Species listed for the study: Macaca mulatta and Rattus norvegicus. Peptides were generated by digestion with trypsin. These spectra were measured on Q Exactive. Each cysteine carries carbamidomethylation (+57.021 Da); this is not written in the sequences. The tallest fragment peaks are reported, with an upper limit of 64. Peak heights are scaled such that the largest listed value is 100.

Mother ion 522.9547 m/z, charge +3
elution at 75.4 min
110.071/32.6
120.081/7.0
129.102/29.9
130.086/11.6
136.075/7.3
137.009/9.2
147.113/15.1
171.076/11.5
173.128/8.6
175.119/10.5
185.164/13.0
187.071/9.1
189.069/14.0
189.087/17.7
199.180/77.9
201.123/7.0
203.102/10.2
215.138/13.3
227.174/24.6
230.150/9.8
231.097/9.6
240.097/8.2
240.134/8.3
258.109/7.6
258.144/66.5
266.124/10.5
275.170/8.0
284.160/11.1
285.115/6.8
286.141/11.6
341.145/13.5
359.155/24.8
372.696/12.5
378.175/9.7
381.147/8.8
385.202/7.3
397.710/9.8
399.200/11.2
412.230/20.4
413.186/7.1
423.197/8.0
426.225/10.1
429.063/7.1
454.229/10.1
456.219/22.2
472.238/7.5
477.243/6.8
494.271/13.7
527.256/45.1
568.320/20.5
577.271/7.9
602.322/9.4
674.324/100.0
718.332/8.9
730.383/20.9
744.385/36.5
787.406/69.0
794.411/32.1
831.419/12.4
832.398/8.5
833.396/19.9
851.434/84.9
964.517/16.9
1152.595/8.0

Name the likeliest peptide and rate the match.
ILSTSTIGPEGVHQK 0.99

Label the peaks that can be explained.
110.071  imm. H
129.102  y1-H2O
130.086  y1-NH3
147.113  y1
199.180  a2
227.174  b2
258.144  y2-NH3
275.170  y2
286.141  EGV internal
341.145  GPEG internal
397.710  y7++
412.230  y3
423.197  EGVH internal
426.225  y8++
494.271  y4-NH3
568.320  y5
794.411  y7
851.434  y8
964.517  y9
1152.595  y11
Apparently also in the isolation window: SGIIFAGHDK (2+), giving y3 399.200, y4 456.219, y5 527.256, y6 674.324, y7 787.406